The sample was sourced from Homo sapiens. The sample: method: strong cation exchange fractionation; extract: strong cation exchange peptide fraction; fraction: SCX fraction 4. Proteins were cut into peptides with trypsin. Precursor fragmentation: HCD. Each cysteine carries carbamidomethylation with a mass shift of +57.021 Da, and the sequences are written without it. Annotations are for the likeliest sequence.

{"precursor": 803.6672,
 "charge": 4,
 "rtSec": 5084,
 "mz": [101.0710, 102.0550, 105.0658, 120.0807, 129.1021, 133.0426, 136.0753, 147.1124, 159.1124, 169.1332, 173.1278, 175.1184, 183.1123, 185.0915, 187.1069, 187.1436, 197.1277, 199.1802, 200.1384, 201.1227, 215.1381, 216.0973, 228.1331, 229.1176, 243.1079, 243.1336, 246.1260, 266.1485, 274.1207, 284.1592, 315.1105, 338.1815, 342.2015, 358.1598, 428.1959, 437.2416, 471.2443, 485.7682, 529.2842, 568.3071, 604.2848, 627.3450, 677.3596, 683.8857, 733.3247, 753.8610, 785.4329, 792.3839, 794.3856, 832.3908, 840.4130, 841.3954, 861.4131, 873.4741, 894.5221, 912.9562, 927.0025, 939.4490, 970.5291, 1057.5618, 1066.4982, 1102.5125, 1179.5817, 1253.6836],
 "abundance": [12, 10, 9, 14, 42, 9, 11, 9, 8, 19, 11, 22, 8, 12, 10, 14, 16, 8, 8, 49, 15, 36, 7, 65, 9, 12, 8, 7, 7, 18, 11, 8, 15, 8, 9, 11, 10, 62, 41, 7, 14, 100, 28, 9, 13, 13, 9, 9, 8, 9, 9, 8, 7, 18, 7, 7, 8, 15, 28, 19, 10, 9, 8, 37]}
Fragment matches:
627.3450: y12++
229.1176: b2
485.7682: y9++
201.1227: a2
529.2842: y10++
1253.6836: y12
970.5291: y9
175.1184: y1
1057.5618: y10
169.1332: int PV-CO
873.4741: y8
284.1592: int PVS
197.1277: int PV
342.2015: b3
215.1381: int TI
187.1436: int TI-CO
243.1336: int IE
101.0710: immonium Q
185.0915: int SP
437.2416: y8++
471.2443: b4
187.1069: int SV
102.0550: immonium E
683.8857: y13++
243.1079: int NQ
841.3954: b8-H2O
358.1598: int IED
159.1124: int SV-CO
200.1384: int VQ-CO
228.1331: int VQ
266.1485: int PVS-H2O
Peptide: DLIEDSSVQKDGLNQTTIPVSPPSTTKPSR picked at isotope +1 (confidence 90%)
Modifications: none
Calculated mass: 3209.6416 Da
Protein match: La-related protein 4 (LARP4, Q71RC2)
Protein's organism: Homo sapiens
Measured neutral mass: 3210.640 Da (M+1 peak)
Order not fixed by the main ion series: D1-L2, D5-T17, P19-V20, P23-S29